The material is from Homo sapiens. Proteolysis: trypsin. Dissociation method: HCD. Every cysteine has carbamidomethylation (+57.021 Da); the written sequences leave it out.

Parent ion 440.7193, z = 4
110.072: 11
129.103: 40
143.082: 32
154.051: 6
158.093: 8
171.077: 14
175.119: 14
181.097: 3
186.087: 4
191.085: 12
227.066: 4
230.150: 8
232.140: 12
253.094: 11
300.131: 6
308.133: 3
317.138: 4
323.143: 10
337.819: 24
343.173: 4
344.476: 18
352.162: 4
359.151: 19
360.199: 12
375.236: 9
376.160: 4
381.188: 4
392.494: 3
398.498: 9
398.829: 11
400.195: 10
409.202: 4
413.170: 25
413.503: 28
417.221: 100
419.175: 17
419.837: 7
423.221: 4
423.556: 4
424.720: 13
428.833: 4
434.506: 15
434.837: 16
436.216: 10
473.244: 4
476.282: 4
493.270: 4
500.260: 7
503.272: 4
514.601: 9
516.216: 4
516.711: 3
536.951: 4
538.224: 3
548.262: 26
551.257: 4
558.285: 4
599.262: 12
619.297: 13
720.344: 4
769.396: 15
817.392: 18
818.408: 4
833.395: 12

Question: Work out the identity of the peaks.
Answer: 175.119 y1+ +R, 232.140 y2+ +G, 360.199 y3+ +Q, 417.221 y4+ +G, 548.262 y5+ +M, 619.297 y6+ +A, 720.344 y7+ +T, 817.392 y8+ +P, 409.202 y8++, 473.244 y9++ +K, 558.285 y15+++, 308.133 b5++, 381.188 b10+++, 158.093 y1-NH3+, 343.173 y3-NH3+, 400.195 y4-NH3+, 352.162 y7-NH3++, 171.077 b2-CH4SO+, 551.257 b5-CH4SO+, 424.720 precursor-CH4SO++++, 436.216 precursor-H2O++++, 110.072 H immonium

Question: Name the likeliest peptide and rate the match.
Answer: SM[Oxidation]KDHVTKPTAMGQGR
Conf.: 99%